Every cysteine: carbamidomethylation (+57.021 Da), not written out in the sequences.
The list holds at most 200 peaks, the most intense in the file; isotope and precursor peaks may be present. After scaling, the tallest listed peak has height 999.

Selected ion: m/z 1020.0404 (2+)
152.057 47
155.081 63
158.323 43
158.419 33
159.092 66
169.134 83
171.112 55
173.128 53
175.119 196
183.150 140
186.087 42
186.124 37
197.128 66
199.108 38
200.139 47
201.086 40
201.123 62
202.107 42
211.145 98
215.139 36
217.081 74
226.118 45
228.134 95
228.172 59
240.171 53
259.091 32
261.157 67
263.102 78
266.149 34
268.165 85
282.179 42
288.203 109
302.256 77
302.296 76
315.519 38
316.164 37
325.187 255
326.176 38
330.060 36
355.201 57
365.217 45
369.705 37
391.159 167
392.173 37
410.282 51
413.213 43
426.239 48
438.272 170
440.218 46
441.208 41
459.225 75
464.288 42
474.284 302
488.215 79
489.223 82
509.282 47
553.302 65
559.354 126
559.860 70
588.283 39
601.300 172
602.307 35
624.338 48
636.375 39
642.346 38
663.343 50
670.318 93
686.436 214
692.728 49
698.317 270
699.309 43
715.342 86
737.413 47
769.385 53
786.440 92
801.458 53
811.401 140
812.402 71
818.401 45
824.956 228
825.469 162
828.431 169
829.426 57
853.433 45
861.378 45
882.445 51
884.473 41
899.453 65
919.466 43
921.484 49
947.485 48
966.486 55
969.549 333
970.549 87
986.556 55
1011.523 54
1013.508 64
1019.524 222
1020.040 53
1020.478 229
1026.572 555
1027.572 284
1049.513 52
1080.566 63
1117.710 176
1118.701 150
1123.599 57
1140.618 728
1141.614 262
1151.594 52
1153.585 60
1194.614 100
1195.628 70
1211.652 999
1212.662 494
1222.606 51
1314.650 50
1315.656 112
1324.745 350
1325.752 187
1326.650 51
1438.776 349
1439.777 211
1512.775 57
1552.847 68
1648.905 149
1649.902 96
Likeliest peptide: AGFDPLNLANGPADLVWLR (0.99)
Molecular formula: C94H143N25O26; Matched intensity: 65%; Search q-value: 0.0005; Source protein: Light harvesting complex protein (LHCP28, D7FPU7); Neutral mass: 2038.066 Da; Specificity: one end was not made by the enzyme
Fragment ions: y_1 +R at 175.119, y_2 +L at 288.203, y_3 +W at 474.284, y_5 +LV at 686.436, y_6 +D at 801.458, y_8 +PA at 969.549, y_9 +G at 1026.572, y_10 +N at 1140.618, y_11 +A at 1211.652, y_12 +L at 1324.745, y_13 +N at 1438.776, y_15 +PL at 1648.905, y_15^2 at 824.956, b_4 at 391.159, b_5 +P at 488.215, b_6 +L at 601.300, b_7 +N at 715.342, b_8 +L at 828.431, b_9 +A at 899.453, b_10 +N at 1013.508, y_10-NH3 at 1123.599, y_11-NH3 at 1194.614, y_17-NH3^2 at 947.485, b_7-NH3 at 698.317, b_8-NH3 at 811.401, b_9-NH3 at 882.445, parent-NH3^2 at 1011.523, parent^2 at 1020.040, internal GP at 155.081, internal PL-CO at 183.150, internal AN at 186.087, internal LN-CO at 200.139, internal PL at 211.145, internal GPA at 226.118, internal LN at 228.134, internal FD at 263.102, internal PLN at 325.187, internal NLAN at 413.213, internal PLNL at 438.272, immonium W at 159.092, b_6 isotope at 602.307, b_8-NH3 isotope at 812.402, y_8 isotope at 970.549, y_9 isotope at 1027.572, y_10 isotope at 1141.614, y_11-NH3 isotope at 1195.628, y_11 isotope at 1212.662, y_12 isotope at 1325.752, y_13 isotope at 1439.777, y_15 isotope at 1649.902

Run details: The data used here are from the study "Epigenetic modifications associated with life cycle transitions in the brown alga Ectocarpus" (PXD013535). In terms of species, the sample is from Ectocarpus siliculosus. Recorded for this sample: strain: Ec32; material: histones from isolated nuclei; extract: acid-extracted histones, SDS-PAGE gel band, protease digest. Protease used: trypsin. Fragmentation: HCD; instrument: Q Exactive HF-X.